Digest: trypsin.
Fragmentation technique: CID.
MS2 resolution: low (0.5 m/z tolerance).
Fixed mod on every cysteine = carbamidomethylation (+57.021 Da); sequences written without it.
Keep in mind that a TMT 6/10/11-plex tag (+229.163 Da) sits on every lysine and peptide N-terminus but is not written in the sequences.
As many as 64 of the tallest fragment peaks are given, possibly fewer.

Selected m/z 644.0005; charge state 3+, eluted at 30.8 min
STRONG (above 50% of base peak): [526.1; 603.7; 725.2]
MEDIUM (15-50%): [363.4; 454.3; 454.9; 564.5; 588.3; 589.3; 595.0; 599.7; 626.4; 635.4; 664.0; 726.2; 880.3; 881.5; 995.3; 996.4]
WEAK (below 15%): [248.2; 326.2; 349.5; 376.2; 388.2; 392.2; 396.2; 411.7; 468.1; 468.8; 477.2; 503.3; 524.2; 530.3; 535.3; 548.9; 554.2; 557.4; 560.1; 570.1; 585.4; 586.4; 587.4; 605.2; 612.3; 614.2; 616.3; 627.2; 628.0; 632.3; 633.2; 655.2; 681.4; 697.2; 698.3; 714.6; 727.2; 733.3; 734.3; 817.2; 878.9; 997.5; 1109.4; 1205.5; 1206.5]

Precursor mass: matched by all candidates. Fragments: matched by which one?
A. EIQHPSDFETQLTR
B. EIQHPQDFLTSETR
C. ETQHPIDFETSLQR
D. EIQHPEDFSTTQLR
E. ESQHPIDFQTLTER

The answer is C, ETQHPIDFETSLQR. Matched fragment ions of the b and y series: 2 for A, 3 for B, 16 for C, 2 for D and 1 for E.

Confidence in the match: 99%
Peak labels:
ion	m/z
b4++	363.4
b5++	411.7
b6++	468.1
y4	503.3
b7++	526.1
b3-H2O	570.1
b3	588.3
b3 M+1	589.3
b8++	599.7
y10++	603.7
b9-NH3++ or b9-H2O++	655.2
b9++	664.0
a4	697.2
b4	725.2
b4 M+1	726.2
y6	733.3
y6 M+1	734.3
y7	880.3
y8	995.3
y10	1205.5